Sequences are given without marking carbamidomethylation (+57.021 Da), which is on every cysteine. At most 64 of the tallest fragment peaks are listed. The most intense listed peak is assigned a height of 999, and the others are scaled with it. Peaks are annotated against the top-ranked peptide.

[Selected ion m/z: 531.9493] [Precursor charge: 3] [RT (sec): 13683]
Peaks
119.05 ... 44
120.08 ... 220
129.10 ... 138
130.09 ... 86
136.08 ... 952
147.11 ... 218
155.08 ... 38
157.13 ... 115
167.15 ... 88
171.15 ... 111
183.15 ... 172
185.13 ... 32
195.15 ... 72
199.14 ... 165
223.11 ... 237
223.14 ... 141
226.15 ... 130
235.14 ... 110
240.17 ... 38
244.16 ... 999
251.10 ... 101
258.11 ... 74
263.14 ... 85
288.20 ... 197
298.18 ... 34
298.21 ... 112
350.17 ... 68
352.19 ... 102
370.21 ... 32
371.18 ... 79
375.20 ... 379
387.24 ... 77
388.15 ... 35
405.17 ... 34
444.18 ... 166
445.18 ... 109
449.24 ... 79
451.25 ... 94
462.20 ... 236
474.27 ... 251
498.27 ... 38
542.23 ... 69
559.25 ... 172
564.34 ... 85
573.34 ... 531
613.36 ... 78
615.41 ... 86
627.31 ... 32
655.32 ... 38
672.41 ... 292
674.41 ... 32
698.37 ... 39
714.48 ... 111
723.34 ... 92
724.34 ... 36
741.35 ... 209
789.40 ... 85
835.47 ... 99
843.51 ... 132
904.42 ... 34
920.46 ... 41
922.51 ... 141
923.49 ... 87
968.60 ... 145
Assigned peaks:
- y1 +K, 147.11
- y2 +P, 244.16
- y3 +M, 375.20
- y4 +V, 474.27
- y5 +V, 573.34
- y6 +V, 672.41
- y7 +Y, 835.47
- y8 +S, 922.51
- b2 +QE, 258.11
- b3 +F, 405.17
- b4 +G, 462.20
- b5 +P, 559.25
- y1-H2O, 129.10
- y1-NH3, 130.09
- y2-H2O, 226.15
- b3-NH3, 388.15
- b4-H2O, 444.18
- b4-NH3, 445.18
- b5-NH3, 542.23
- b6-NH3, 655.32
- b7-H2O, 741.35
- b8-H2O, 904.42
- internal GP, 155.08
- internal VV-CO, 171.15
- internal VV, 199.14
- internal SY-CO, 223.11
- internal YV-CO, 235.14
- internal SY, 251.10
- internal YV, 263.14
- internal VVV, 298.21
- internal SYV, 350.17
- internal SYVV, 449.24
- Imm-F, 120.08
- Imm-Y, 136.08
Likeliest peptide: QEFGPISYVVVMPK
Confidence: secure, 99%
Alternatives: none
Mods: none; Elemental formula: C75H116N16O20S; Cleavages seen: 12 of 13; Measured neutral mass: 1592.826 Da; Order not shown by the fragments: Q1-E2

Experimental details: organism=Homo sapiens. Precursors were fragmented using HCD.